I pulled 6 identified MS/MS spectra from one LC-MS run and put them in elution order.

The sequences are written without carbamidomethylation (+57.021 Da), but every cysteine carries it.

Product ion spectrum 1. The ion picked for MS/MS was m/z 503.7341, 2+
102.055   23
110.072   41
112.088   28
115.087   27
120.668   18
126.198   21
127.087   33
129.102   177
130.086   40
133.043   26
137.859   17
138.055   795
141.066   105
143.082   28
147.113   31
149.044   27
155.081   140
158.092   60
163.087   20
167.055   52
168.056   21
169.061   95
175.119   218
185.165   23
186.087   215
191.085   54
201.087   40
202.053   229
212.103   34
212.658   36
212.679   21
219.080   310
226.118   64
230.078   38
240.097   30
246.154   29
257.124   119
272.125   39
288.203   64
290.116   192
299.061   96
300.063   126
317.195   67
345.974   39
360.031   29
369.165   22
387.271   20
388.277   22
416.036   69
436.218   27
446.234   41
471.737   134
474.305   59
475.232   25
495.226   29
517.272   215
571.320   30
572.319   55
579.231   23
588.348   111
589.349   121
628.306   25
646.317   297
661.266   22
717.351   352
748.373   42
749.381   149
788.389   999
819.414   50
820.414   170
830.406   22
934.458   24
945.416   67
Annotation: 788.389 -> y8, 717.351 -> y7, 219.080 -> b2, 646.317 -> y6, 175.119 -> y1, 517.272 -> y5, 290.116 -> b3, 155.081 -> b2-64, 471.737 -> parent-64^2, 317.195 -> y3, 226.118 -> b3-64, 158.092 -> y1-17, 191.085 -> a2, 446.234 -> y4, 201.087 -> AE internal, 272.125 -> AAE internal, 246.154 -> y2, 495.226 -> parent-17^2, 143.082 -> AA internal, 112.088 -> imm R-17, 115.087 -> AA-28 internal, 628.306 -> y6-18, 102.055 -> imm E
Candidate sequences: {"AM(ox)AAEAEAAR": 0.99}
Error: -1.3 ppm
Share of listed intensity explained: 48%
Likely co-fragmented peptide: ANACNSVIR (2+, m/z 502.75): 186.087 -> b2, 257.124 -> b3, 288.203 -> y2, 387.271 -> y3, 474.305 -> y4, 588.348 -> y5, 748.373 -> y6, 819.414 -> y7

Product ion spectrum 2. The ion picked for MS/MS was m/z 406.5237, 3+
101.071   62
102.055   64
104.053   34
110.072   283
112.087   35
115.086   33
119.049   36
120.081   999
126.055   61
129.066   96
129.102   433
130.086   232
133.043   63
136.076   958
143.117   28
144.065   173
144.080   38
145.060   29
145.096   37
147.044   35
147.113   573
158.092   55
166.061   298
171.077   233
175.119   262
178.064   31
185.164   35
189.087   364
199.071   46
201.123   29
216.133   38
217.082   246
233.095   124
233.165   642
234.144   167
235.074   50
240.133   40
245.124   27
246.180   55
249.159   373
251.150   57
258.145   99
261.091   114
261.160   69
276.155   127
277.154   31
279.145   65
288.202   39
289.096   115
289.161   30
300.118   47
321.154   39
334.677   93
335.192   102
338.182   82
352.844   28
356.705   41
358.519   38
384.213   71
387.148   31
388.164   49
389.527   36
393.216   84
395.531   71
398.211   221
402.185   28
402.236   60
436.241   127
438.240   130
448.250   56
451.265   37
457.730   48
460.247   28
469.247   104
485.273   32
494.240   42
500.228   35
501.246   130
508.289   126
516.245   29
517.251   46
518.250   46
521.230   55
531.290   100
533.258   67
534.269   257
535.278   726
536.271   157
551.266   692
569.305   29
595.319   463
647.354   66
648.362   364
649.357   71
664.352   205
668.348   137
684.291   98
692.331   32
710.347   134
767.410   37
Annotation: 189.087 -> a2, 110.072 -> imm H, 175.119 -> y1, 217.082 -> b2, 668.348 -> y5, 501.246 -> y8^2, 469.247 -> y8-64^2, 531.290 -> y4, 334.677 -> y5^2, 384.213 -> y6^2, 102.055 -> imm E, 158.092 -> y1-17, 457.730 -> y7^2, 199.071 -> b2-18, 767.410 -> y6, 112.087 -> imm R-17, 104.053 -> imm M, 387.148 -> b4-64, 289.161 -> y2
Candidate sequences: {"DTSM(ox)VHELNR": 0.90}
Error: -1.1 ppm
Share of listed intensity explained: 16%
Likely co-fragmented peptide: FIDTTSK (2+, m/z 406.21): 147.113 -> y1, 234.144 -> y2, 261.160 -> b2, 335.192 -> y3, 436.241 -> y4, 551.266 -> y5, 664.352 -> y6

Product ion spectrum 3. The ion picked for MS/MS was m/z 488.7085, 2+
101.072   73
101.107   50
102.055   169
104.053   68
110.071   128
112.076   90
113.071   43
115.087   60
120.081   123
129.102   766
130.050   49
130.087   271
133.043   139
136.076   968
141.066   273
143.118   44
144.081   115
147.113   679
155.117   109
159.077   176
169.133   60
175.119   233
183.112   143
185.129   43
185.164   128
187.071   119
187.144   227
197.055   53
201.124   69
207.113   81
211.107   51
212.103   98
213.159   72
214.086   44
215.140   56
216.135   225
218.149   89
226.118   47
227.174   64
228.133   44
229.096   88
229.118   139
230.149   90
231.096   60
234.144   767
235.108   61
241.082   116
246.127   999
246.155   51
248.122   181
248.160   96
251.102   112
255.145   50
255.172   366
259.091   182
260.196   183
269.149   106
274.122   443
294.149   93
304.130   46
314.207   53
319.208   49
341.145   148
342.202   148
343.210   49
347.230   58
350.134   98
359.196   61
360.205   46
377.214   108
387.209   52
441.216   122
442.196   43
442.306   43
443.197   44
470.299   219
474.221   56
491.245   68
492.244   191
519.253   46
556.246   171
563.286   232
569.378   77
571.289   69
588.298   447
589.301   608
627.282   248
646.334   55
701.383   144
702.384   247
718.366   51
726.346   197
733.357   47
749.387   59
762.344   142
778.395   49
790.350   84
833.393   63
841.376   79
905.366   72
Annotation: 136.076 -> imm Y, 129.102 -> y1-18, 147.113 -> y1, 130.087 -> y1-17, 627.282 -> y5, 563.286 -> y5-64, 726.346 -> y6-64, 492.244 -> y4-64, 159.077 -> a2, 556.246 -> y4, 120.081 -> imm F, 441.216 -> y3, 187.071 -> b2, 350.134 -> b3, 294.149 -> y2, 230.149 -> y2-64, 790.350 -> y6, 841.376 -> y7-64, 905.366 -> y7, 104.053 -> imm M, 101.107 -> imm K
Candidate sequences: {"ADYADFM(ox)K": 0.99}
Error: +1.7 ppm
Share of listed intensity explained: 32%

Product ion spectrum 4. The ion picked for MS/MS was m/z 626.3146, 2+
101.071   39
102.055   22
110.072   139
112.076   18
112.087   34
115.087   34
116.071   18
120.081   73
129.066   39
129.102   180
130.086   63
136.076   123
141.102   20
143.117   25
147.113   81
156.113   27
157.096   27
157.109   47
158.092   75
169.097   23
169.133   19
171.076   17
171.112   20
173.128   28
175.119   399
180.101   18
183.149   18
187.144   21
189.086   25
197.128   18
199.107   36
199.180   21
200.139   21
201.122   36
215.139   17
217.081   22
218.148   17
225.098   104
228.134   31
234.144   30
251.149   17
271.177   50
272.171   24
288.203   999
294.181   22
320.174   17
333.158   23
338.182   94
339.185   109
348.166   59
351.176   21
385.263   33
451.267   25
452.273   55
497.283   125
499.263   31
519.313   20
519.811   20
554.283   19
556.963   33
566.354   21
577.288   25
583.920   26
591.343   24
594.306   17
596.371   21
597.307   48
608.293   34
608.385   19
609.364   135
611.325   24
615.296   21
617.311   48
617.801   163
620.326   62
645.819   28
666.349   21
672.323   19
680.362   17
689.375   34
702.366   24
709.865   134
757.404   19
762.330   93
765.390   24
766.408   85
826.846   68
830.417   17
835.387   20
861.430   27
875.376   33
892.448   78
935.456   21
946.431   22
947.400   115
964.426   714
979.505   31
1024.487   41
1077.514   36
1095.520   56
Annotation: 288.203 -> y2, 964.426 -> b8, 175.119 -> y1, 617.801 -> parent-17^2, 136.076 -> imm Y, 947.400 -> b8-17, 158.092 -> y1-17, 1095.520 -> y9, 271.177 -> y2-17, 617.311 -> parent-18^2, 157.109 -> y1-18, 1024.487 -> y8, 1077.514 -> b9, 112.087 -> imm R-17, 861.430 -> y7, 577.288 -> b4
Candidate sequences: {"RAYWNASDLR": 0.99}
Error: -0.8 ppm
Share of listed intensity explained: 47%

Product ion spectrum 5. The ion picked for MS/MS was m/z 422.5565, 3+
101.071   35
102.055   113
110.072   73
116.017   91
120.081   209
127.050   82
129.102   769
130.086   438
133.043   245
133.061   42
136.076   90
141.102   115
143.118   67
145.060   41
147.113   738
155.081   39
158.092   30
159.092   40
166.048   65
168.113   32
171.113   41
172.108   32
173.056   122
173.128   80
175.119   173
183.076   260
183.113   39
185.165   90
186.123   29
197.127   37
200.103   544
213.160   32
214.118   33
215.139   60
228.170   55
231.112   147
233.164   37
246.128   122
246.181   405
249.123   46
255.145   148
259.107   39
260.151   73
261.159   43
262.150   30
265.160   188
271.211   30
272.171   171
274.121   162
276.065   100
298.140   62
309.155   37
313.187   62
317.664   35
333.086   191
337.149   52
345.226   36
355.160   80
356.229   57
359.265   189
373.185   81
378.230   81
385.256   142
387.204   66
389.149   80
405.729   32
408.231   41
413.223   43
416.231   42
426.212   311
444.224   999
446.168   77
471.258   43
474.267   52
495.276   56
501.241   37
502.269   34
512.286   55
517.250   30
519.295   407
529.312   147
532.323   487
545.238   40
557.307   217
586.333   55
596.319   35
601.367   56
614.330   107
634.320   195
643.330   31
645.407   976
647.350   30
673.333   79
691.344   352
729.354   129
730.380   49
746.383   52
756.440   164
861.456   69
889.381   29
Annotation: 444.224 -> b4-18, 129.102 -> y1-18, 147.113 -> y1, 130.086 -> y1-17, 519.295 -> y4, 246.181 -> y2, 691.344 -> y6, 133.043 -> imm C(cam), 557.307 -> b5-18, 120.081 -> imm F, 634.320 -> y5, 333.086 -> GDC internal, 359.265 -> y3, 729.354 -> b7-18, 102.055 -> a1, 614.330 -> b6-18, 389.149 -> DCL internal, 673.333 -> y6-18, 446.168 -> LGDC internal, 260.151 -> y4^2, 861.456 -> y8, 387.204 -> b3-18, 356.229 -> KGLG internal, 495.276 -> y9^2, 228.170 -> y2-18, 249.123 -> a2, 259.107 -> b2-18, 309.155 -> y5-17^2, 317.664 -> y5^2, 502.269 -> y4-17, 889.381 -> b8-18
Candidate sequences: {"EFKGLGDCLVK": 0.99}
Error: -0.7 ppm
Share of listed intensity explained: 48%

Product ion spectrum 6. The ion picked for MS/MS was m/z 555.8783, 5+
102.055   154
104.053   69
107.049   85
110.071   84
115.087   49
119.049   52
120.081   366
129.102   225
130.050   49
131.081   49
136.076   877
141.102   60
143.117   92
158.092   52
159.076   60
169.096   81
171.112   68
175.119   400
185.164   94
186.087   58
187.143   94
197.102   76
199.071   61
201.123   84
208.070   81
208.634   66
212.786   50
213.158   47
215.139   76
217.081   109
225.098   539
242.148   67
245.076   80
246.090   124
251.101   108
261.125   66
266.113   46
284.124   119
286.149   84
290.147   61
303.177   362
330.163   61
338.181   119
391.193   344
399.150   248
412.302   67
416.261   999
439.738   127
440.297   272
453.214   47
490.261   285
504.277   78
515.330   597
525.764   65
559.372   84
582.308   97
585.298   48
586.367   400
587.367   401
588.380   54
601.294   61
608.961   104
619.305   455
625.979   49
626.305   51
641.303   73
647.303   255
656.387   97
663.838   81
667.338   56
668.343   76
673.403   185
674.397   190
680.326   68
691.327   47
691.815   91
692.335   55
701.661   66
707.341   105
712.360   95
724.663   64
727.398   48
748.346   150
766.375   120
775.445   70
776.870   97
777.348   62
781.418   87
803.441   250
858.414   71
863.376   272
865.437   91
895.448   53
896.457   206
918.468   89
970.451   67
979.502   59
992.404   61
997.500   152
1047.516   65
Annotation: 416.261 -> y3, 136.076 -> imm Y, 515.330 -> y4, 225.098 -> b2, 175.119 -> y1, 586.367 -> y5, 303.177 -> y2, 647.303 -> b17^3, 399.150 -> PADD internal, 673.403 -> y6, 102.055 -> imm E, 284.124 -> PAD internal, 338.181 -> b3, 217.081 -> ED-28 internal, 251.101 -> YS internal, 707.341 -> b12^2, 608.961 -> b16^3, 185.164 -> VL-28 internal, 187.143 -> TL-28 internal, 143.117 -> AV-28 internal, 286.149 -> y2-17, 110.071 -> imm H, 169.096 -> PA internal, 245.076 -> ED internal, 197.102 -> a2, 215.139 -> TL internal, 641.303 -> b11-17^2, 104.053 -> imm M, 171.112 -> AV internal, 242.148 -> LQ internal, 970.451 -> b17^2, 261.125 -> LM(ox) internal, 208.634 -> y3^2, 701.661 -> b18^3, 1047.516 -> y18^2, 159.076 -> SA internal, 141.102 -> PA-28 internal, 158.092 -> y1-17, 131.081 -> SA-28 internal, 585.298 -> b10^2, 213.158 -> VL internal, 453.214 -> b4
Candidate sequences: {"SHIDKTLM(ox)LNEDKPADDYSAVLQR": 0.99}
Error: +0.2 ppm
Share of listed intensity explained: 52%

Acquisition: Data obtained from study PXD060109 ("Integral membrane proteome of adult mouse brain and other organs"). The sample comes from Mus musculus. Sample details: genotype: wild type; material: skeletal muscle; extract: integral membrane fraction (carbonate-extracted); time: adult. Proteins were proteolysed with trypsin.